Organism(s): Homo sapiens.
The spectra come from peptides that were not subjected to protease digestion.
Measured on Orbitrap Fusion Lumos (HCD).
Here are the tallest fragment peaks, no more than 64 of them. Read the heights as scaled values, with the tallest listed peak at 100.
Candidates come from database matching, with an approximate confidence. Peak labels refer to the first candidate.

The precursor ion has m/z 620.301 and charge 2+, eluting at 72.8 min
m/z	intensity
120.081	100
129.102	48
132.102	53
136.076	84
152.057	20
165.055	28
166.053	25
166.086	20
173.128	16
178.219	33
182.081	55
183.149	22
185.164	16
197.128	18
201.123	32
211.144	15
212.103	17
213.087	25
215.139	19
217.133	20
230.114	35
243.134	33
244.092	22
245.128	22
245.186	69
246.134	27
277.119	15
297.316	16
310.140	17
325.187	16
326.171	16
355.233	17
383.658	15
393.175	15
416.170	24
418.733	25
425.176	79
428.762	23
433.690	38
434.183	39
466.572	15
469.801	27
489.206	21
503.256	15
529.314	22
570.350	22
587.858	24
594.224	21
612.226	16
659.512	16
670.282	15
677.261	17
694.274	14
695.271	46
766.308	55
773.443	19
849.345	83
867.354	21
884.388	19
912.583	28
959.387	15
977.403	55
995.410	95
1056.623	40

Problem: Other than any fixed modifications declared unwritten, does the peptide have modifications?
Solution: Yes, this peptide carries oxidation on M5.

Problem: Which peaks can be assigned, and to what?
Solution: 120.081 is imm(F), 132.102 is y1, 217.133 is a2, 245.128 is b2, 245.186 is y2, 355.233 is y3-H2O, 594.224 is b5, 677.261 is b6-H2O, 695.271 is b6, 766.308 is b7, 849.345 is b8-H2O, 867.354 is b8, 977.403 is b9-H2O, 995.410 is b9

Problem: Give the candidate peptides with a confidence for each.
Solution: FPDSM(+15.99)TATQLL
Assignment confidence: confident, 98%

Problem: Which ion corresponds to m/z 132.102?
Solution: The signal at m/z 132.102 corresponds to y1, namely the last residue (L), charge 1+.

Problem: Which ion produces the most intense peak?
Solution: m/z 120.081 is labelled imm(F), which refers to the immonium ion of phenylalanine.

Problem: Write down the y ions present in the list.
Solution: y1 and y2.